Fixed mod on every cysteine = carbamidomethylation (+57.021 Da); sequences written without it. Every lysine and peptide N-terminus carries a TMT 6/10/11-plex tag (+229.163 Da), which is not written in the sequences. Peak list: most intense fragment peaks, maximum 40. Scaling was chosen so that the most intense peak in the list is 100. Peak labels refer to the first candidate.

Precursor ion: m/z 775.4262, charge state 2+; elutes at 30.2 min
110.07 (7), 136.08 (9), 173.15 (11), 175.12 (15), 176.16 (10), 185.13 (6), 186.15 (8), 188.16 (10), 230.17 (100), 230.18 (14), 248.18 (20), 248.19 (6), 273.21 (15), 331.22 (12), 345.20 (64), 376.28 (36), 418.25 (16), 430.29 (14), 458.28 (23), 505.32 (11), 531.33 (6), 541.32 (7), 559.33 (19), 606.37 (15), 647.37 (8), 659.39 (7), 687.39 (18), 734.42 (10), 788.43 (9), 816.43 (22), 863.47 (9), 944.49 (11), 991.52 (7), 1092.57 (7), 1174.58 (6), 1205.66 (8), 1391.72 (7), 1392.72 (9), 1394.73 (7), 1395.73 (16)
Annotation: y1 = 376.28, y2 = 505.32, y3 = 606.37, y4 = 734.42, y5 = 863.47, y6 = 991.52, y7 = 1092.57, y8 = 1205.66, b1 = 345.20, b2 = 458.28, b3 = 559.33, b4 = 687.39, b5 = 816.43, b6 = 944.49, b8 = 1174.58, b3-H2O = 541.32, a2 = 430.29, a3 = 531.33, a4 = 659.39, a5 = 788.43, cleaved tag = 230.17
Candidates, best first:
- DLTQEQTEK - 99%
Chemical formula: C60[13C]8H114N14[15N]2O24
Monoisotopic mass: 1548.8401 Da
Precursor error: -1.5 ppm
Bond coverage: 8 of 8
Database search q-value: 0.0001
Protein match: FAS-associated factor 2 (FAF2, Q96CS3)
Protein positions: 8-16
Protein's organism: Homo sapiens
Order taken from the database: none

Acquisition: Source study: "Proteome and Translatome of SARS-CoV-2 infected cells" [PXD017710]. The origin of the sample is Homo sapiens. Sample details: run type: fraction series; material: cells; fraction: 1. Digestion enzyme: trypsin. Instrument: Q Exactive HF; fragmentation: HCD.